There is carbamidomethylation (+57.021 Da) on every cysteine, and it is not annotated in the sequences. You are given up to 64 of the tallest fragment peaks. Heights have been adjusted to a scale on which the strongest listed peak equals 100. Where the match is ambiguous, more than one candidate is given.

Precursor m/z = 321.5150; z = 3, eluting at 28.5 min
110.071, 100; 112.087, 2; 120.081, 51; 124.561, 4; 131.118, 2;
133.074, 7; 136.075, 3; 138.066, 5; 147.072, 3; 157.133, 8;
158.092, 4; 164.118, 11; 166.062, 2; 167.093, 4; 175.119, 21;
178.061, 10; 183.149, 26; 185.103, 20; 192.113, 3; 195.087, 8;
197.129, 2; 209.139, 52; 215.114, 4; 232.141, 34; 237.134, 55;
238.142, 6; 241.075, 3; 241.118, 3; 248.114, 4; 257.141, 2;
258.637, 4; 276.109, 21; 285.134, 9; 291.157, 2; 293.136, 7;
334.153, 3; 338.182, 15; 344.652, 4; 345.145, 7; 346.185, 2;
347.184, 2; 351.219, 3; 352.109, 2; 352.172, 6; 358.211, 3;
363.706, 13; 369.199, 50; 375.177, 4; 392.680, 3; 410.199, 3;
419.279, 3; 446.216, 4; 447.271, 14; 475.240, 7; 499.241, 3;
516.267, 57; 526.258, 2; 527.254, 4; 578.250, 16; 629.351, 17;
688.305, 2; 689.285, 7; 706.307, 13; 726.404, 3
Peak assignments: 175.119 = y1 +R, 232.141 = y2 +G, 369.199 = y3 +H, 185.103 = y3++, 516.267 = y4 +F, 258.637 = y4++, 629.351 = y5 +I, 726.404 = y6 +P, 363.706 = y6++, 237.134 = b2 +HV, 447.271 = b4 +PI, 158.092 = y1-NH3, 215.114 = y2-NH3, 352.172 = y3-NH3, 499.241 = y4-NH3, 209.139 = a2, 419.279 = a4, 167.093 = internal HG-CO, 195.087 = internal HG, 197.129 = internal VP, 257.141 = internal FH-CO, 285.134 = internal FH, 358.211 = internal PIF, 110.071 = Imm-H, 112.087 = Imm-R-NH3, 120.081 = Imm-F
Hits:
1. HVPIFHGR - high
Chemical formula: C45H67N15O9 | Calculated monoisotopic mass: 961.5246 Da | Error: -1.5 ppm | Bond coverage: 6 of 7 | Measured neutral mass: 961.523 Da

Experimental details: Sample origin: Homo sapiens. Dissociation method: HCD.